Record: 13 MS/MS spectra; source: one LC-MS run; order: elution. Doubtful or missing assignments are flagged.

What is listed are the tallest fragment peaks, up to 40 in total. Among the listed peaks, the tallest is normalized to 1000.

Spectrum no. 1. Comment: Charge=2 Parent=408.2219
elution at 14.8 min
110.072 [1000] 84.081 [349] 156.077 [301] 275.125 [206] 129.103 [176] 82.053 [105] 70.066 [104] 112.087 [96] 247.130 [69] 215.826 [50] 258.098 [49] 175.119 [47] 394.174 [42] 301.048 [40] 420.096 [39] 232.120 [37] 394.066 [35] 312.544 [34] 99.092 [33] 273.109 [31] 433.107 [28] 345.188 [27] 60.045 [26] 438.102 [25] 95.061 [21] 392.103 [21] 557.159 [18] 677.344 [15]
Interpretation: unassigned
Measured neutral mass: 814.429 Da

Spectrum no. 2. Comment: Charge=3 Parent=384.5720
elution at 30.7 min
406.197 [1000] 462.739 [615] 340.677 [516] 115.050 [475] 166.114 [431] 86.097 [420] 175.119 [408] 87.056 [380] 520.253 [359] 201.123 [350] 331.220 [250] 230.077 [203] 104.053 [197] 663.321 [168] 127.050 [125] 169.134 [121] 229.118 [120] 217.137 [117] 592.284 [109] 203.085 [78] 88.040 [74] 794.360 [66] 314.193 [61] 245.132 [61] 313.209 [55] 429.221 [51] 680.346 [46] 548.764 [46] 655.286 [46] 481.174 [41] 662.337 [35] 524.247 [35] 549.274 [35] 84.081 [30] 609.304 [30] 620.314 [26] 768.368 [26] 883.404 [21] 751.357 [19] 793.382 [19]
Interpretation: no peptide assigned
Measured neutral mass: 1150.694 Da

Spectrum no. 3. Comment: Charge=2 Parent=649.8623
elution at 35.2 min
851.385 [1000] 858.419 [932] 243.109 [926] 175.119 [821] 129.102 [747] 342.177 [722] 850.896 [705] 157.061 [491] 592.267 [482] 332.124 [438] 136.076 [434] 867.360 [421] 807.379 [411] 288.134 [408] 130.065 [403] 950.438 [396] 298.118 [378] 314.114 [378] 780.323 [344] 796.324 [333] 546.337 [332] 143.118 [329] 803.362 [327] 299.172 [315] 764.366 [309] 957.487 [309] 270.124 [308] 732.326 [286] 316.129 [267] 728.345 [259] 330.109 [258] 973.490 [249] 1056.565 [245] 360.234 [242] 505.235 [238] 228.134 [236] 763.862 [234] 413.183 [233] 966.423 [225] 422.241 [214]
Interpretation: no confident match
Measured neutral mass: 1297.710 Da

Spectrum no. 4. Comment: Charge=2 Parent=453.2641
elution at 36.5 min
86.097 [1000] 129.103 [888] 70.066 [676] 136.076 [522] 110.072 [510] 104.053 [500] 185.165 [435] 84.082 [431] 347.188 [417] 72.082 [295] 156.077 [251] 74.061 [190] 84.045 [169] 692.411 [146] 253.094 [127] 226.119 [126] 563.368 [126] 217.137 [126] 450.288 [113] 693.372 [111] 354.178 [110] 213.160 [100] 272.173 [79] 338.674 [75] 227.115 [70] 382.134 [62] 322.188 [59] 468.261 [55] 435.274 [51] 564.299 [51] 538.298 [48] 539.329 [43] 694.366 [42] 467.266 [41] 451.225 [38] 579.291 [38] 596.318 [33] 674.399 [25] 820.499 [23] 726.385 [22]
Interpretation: unknown
Measured neutral mass: 904.514 Da

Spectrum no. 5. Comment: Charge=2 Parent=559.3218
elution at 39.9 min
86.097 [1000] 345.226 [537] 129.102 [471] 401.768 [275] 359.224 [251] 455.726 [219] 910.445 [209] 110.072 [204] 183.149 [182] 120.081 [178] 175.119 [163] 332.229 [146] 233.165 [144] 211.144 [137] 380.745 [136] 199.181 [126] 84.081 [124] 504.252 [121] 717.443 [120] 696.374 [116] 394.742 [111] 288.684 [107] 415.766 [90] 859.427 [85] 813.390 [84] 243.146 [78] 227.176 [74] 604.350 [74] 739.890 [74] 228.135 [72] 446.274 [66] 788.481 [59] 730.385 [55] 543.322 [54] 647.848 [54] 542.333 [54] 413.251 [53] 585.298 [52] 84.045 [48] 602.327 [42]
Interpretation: unassigned
Measured neutral mass: 1116.629 Da

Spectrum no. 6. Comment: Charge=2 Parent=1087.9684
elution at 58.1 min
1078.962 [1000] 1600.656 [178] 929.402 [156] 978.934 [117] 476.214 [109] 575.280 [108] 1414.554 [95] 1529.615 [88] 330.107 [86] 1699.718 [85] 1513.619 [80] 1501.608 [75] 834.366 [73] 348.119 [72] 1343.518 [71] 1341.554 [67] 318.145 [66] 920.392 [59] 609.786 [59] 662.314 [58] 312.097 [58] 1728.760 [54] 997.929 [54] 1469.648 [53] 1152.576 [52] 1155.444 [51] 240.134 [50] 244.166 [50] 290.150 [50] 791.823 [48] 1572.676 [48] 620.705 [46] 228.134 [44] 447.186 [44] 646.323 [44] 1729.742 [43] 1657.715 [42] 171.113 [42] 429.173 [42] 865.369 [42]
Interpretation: unknown
Measured neutral mass: 2173.922 Da

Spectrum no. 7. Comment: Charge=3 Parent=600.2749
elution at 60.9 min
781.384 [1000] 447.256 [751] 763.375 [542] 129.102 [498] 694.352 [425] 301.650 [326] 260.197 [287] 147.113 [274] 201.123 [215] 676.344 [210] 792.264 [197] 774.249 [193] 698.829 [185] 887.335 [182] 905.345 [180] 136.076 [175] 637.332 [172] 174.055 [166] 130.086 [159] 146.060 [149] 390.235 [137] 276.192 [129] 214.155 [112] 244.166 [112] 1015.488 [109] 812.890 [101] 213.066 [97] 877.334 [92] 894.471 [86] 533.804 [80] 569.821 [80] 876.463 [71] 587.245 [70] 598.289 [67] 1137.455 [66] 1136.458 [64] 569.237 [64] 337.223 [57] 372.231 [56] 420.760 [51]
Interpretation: unidentified
Measured neutral mass: 1797.803 Da

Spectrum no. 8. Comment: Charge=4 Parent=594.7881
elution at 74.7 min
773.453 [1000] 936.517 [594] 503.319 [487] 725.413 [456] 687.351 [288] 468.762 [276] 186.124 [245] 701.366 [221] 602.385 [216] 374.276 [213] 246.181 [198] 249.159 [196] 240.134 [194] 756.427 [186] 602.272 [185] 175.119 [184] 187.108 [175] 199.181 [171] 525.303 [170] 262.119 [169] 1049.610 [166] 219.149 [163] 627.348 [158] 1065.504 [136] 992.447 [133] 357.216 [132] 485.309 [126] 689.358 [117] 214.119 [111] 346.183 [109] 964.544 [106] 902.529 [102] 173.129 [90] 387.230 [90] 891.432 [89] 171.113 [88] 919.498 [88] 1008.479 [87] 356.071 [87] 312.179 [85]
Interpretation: no peptide assigned
Measured neutral mass: 2375.123 Da

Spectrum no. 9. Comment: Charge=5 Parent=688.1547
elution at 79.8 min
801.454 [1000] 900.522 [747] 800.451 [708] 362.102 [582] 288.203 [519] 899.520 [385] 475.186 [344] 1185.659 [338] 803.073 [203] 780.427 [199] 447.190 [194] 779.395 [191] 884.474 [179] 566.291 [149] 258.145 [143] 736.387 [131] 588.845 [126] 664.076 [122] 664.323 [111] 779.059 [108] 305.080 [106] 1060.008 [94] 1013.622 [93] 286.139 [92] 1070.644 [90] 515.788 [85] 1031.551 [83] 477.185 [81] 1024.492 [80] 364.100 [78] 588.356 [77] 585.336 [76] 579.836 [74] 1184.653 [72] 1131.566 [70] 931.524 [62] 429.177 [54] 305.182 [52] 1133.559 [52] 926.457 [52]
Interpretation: no peptide assigned
Measured neutral mass: 3435.737 Da

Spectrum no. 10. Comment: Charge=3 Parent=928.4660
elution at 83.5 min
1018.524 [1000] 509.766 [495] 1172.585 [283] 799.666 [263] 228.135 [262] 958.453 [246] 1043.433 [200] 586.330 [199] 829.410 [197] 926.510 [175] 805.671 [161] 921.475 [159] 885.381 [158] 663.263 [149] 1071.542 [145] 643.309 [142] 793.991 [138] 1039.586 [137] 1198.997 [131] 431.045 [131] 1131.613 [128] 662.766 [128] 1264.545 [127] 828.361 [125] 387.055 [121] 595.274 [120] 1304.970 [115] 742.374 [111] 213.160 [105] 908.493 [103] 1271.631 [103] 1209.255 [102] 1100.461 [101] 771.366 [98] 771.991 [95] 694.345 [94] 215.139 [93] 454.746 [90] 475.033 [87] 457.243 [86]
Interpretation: no reliable match
Measured neutral mass: 2782.376 Da

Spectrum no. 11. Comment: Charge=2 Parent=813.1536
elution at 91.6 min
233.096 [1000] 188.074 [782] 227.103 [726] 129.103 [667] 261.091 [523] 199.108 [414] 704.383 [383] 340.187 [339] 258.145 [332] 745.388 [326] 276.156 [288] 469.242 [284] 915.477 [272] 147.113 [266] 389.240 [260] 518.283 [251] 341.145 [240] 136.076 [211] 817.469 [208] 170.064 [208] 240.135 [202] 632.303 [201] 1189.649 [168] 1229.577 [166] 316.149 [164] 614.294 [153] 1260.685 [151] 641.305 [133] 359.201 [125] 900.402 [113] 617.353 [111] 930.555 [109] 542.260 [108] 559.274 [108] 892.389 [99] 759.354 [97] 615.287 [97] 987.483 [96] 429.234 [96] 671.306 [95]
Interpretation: no reliable match
Measured neutral mass: 1624.293 Da

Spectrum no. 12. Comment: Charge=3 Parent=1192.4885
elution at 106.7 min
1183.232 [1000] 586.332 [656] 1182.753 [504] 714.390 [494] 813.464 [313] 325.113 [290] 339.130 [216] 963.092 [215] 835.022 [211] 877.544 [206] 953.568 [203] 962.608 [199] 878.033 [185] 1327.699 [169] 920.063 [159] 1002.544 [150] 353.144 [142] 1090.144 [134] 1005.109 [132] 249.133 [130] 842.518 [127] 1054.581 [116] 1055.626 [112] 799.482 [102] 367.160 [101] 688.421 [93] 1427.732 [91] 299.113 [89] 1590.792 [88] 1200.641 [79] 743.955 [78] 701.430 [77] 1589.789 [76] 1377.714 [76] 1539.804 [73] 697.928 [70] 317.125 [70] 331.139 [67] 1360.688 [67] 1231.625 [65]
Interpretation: unknown
Measured neutral mass: 3574.444 Da

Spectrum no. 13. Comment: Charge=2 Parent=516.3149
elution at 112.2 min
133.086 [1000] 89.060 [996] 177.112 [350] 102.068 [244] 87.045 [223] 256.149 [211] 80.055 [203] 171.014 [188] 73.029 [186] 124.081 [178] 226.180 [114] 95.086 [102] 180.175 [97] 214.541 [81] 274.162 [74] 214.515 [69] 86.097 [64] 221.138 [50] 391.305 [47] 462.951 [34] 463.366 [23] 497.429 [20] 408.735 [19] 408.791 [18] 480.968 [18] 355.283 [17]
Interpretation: no reliable match
Measured neutral mass: 1030.615 Da

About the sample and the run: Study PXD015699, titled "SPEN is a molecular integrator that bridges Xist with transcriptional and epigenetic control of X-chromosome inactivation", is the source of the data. The biological material was derived from Mus musculus. Sample details: material: nuclear extract; extract: GFP-trap immunoprecipitate. Peptides were produced with trypsin as the protease. Instrument used: Q Exactive HF-X. Fragmentation used: HCD.